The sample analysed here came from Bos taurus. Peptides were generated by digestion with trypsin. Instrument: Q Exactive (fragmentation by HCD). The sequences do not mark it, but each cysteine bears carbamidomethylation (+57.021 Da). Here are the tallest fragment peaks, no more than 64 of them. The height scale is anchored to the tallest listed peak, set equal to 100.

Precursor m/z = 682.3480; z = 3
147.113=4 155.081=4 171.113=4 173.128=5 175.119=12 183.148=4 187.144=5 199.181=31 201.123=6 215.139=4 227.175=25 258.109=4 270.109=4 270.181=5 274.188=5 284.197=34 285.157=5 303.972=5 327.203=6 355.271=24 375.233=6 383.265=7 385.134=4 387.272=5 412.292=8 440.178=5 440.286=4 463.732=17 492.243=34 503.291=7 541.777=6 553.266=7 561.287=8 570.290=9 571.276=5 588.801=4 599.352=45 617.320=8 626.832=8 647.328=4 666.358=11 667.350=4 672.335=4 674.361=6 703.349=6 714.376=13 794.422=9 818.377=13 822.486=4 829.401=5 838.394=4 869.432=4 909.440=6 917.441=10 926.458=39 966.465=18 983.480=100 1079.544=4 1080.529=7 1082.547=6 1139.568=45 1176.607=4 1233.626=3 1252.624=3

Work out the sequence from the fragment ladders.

The precursor has m/z 682.3480 and charge 3+, which gives a neutral mass of 2044.022 Da.

Here is the y series, read from the C-terminus and starting from water plus a proton (19.018):
y1 175.119: +156.101 = R
y2 274.188: +99.069 = V
y3 375.233: +101.045 = T
y4 503.291: +128.058 = Q
y5 666.358: +163.067 = Y
y6 794.422: +128.064 = Q
y7 909.440: +115.018 = D
y8 966.465: +57.025 = G
y9 1079.544: +113.079 = L/I
y10 1176.607: +97.063 = P
y11 1233.626: +57.019 = G
What remains between the final y ion and the whole peptide (MH+)? 811.40 = a gap, left open

For the b series, read from the N-terminus and start from a proton (1.007):
b? 571.276: +570.269 = a gap, left open
b? 869.432: +298.156 = a gap, left open

From b 571.276, y 1233.626 and the neutral mass: 241.13 = a gap, perhaps L/I + Q

These steps get as far as (570.269 Da)(241.13 Da)GPLGDQYQTVR, leaving the gaps open. Any L could be I.

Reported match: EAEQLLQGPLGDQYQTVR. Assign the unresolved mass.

The gap of 570.269 is EAEQL, calculated 570.265.
The gap of 241.13 is LQ, calculated 241.143.
Total: 2044.023 Da calculated, 2044.022 Da from the precursor.

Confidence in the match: 99%
Annotated peaks: 175.119 [y1+] | 274.188 [y2+] | 375.233 [y3+] | 440.178 [b4-H2O+] | 503.291 [y4+] | 553.266 [b5-H2O+] | 571.276 [b5+] | 588.801 [y10++] | 617.320 [y11++] | 666.358 [y5+] | 672.335 [y12-H2O++] | 794.422 [y6+] | 869.432 [b8+] | 909.440 [y7+] | 966.465 [y8+] | 1079.544 [y9+] | 1176.607 [y10+] | 1233.626 [y11+]